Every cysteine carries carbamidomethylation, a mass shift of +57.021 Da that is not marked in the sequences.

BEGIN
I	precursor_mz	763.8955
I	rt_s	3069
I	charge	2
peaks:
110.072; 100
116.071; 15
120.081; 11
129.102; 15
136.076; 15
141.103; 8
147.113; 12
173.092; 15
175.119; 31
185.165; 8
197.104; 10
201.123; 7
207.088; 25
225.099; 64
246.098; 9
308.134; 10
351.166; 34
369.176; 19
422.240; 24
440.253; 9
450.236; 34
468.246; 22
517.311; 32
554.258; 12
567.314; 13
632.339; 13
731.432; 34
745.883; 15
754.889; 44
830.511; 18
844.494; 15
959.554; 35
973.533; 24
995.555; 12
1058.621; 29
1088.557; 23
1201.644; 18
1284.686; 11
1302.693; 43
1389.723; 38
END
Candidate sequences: {"HSTLDELVDTVAAR": "99%"}
Modifications: none
Molecular formula: C64H107N19O24
Calculated monoisotopic mass: 1525.7736 Da
Backbone bonds with an ion: 9 of 13
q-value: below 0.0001
Source protein: ATP-dependent DNA helicase (FRAAL3805, Q0RJ65)
Annotated peaks: [(175.119, "y1"), (517.311, "y5"), (632.339, "y6"), (844.494, "y8"), (973.533, "y9"), (1088.557, "y10"), (1201.644, "y11"), (1302.693, "y12"), (1389.723, "y13"), (225.099, "b2"), (554.258, "b5"), (1284.686, "y12-H2O"), (207.088, "b2-H2O"), (308.134, "b3-H2O"), (197.104, "a2"), (754.889, "parent-H2O²⁺"), (201.123, "internal TV"), (110.072, "H immonium")]

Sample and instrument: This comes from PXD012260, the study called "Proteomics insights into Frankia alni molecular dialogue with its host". Organism of origin: Frankia alni ACN14a. The sample: strain: ACN14a. Digestion enzyme: trypsin. These spectra were measured on Q Exactive.